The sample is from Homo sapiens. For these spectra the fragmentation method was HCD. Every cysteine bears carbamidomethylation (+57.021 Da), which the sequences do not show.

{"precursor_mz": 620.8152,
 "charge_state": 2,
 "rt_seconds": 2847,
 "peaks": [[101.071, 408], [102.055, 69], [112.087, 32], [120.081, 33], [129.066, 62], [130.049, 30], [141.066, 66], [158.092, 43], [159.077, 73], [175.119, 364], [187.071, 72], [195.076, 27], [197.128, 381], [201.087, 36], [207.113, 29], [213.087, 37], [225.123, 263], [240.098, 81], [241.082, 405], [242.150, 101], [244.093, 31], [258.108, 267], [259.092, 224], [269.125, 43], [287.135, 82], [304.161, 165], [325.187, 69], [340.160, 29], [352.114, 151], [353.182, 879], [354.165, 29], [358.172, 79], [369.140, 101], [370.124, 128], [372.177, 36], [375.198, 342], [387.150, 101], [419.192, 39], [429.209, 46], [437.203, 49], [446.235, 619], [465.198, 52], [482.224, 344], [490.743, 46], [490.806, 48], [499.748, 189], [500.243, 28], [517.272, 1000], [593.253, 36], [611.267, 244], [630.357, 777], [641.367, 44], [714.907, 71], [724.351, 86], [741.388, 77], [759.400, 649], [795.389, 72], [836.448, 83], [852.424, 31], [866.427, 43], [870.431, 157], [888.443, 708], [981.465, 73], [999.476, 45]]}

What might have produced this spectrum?
(pyro)-QLQEELAAAER - 99%

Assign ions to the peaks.
517.272 [y5] | 353.182 [b3] | 630.357 [y6] | 888.443 [y8] | 759.400 [y7] | 446.235 [y4] | 101.071 [immonium Q] | 241.082 [EE-H2O internal] | 197.128 [a2] | 175.119 [y1] | 482.224 [b4] | 375.198 [y3] | 258.108 [QE internal] | 225.123 [b2] | 611.267 [b5] | 259.092 [EE internal] | 499.748 [y9-H2O++] | 304.161 [y2] | 870.431 [y8-H2O] | 387.150 [QEE internal] | 242.150 [LQ internal] | 369.140 [QEE-H2O internal] | 724.351 [b6] | 287.135 [y2-NH3] | 240.098 [QE-H2O internal] | 358.172 [y3-NH3] | 741.388 [y7-H2O] | 795.389 [b7] | 102.055 [immonium E] | 325.187 [a3] | 465.198 [b4-NH3] | 429.209 [y4-NH3] | 999.476 [y9-NH3] | 158.092 [y1-NH3] | 866.427 [b8] | 593.253 [b5-H2O] | 372.177 [EEL internal] | 201.087 [AE internal] | 112.087 [immonium R-NH3] | 207.113 [b2-H2O] | 354.165 [EEL-H2O internal] | 500.243 [y5-NH3]

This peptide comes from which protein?
Myosin-9 (MYH9, P35579), residues 1684 to 1694.